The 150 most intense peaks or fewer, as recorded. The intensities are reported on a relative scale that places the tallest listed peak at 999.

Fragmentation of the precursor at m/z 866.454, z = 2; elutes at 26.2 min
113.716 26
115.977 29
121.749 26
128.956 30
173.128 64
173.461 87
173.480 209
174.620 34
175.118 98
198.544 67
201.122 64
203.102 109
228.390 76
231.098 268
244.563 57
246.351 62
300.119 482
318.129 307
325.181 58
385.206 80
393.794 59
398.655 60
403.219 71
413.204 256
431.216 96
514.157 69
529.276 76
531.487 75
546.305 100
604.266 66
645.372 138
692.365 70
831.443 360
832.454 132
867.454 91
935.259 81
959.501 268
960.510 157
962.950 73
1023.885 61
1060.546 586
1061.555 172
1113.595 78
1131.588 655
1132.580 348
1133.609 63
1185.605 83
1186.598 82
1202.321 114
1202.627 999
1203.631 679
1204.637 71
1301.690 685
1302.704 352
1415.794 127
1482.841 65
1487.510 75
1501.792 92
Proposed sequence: TESIVAATQWVK[+114.0429]ER (0.99)
PTMs: a diglycine remnant of ubiquitin on K12
Formula: C75H122N22O25
Monoisotopic mass: 1730.8951 Da
Share of listed intensity explained: 74%
Cleavages seen: 11 of 13
Neutral mass: 1730.893 Da
Peaks accounted for:
| m/z | ion |
|---|---|
| 1202.627 | y9 |
| 1301.690 | y10 |
| 1203.631 | y9 isotope |
| 1131.588 | y8 |
| 1060.546 | y7 |
| 300.119 | b3-H2O |
| 831.443 | y5 |
| 1302.704 | y10 isotope |
| 318.129 | b3 |
| 959.501 | y6 |
| 231.098 | b2 |
| 413.204 | b4-H2O |
| 1061.555 | y7 isotope |
| 960.510 | y6 isotope |
| 645.372 | y4 |
| 203.102 | a2 |
| 546.305 | y3 |
| 175.118 | y1 |
| 431.216 | b4 |
| 1501.792 | y12 |
| 1185.605 | y9-NH3 |
| 1113.595 | y8-H2O |
| 529.276 | y3-NH3 |
| 403.219 | a4 |
| 1204.637 | y9 2nd isotope |
| 173.128 | SI-CO internal |
| 201.122 | SI internal |

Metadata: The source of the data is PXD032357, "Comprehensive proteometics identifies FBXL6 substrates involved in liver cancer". This sample is of Mus musculus origin. Recorded for this sample: material: liver tissue; health: tumour-adjacent tissue. Digested with trypsin. Peptides were fragmented with HCD and the spectra were recorded on Orbitrap Fusion.